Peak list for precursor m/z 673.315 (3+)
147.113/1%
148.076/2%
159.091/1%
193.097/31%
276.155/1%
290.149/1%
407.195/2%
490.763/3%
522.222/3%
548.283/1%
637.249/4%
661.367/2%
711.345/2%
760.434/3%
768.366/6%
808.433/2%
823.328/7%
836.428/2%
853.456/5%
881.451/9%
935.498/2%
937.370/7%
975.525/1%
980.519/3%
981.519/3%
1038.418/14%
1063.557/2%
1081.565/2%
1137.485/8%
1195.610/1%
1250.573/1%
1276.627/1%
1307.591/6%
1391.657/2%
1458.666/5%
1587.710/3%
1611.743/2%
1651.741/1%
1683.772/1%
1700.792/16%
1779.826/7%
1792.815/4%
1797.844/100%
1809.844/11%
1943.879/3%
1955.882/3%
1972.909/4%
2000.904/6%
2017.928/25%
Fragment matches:
147.113 y1 +K
276.155 y2 +E
407.195 y3 +M
522.222 y4 +D
637.249 y5 +D
823.328 y6 +W
937.370 y7 +N
1038.418 y8 +T
1458.666 y12
1587.710 y13 +E
1700.792 y14 +I
1797.844 y15 +P
980.519 b8
490.763 b8²⁺
1081.565 b9 +T
1195.610 b10 +N
1611.743 b13 +WDD
1683.772 y14-NH3
1779.826 y15-H2O
1063.557 b9-H2O
193.097 a1
290.149 a2
2017.928 p
159.091 imm(W)
981.519 b8 13C
Candidate: (+57.02)-YPIEHGIITNWDDMEK
Confidence: 80%
Precursor neutral mass: 2016.923 Da

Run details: The specimen is from Mus musculus. The study identifies proteins interacting with the coinhibitory receptor PD-1 in primary mouse CD4+ effector T cells by affinity purification of endogenously Twin-Strep-tagged PD-1 followed by mass spectrometry. Cells from PD-1-OST knock-in mice and from wild-type control mice were left unstimulated or treated with pervanadate for 2, 5 or 15 min, in three independent biological replicates. Sample conditions: material: CD4+ effector T cells; extract: Strep-Tactin affinity purification of PD-1 complexes. The protein sample was treated with trypsin for digestion. Instrument: Orbitrap Fusion Lumos. Fragment peaks have been charge-reduced to 1+ wherever their charge could be determined.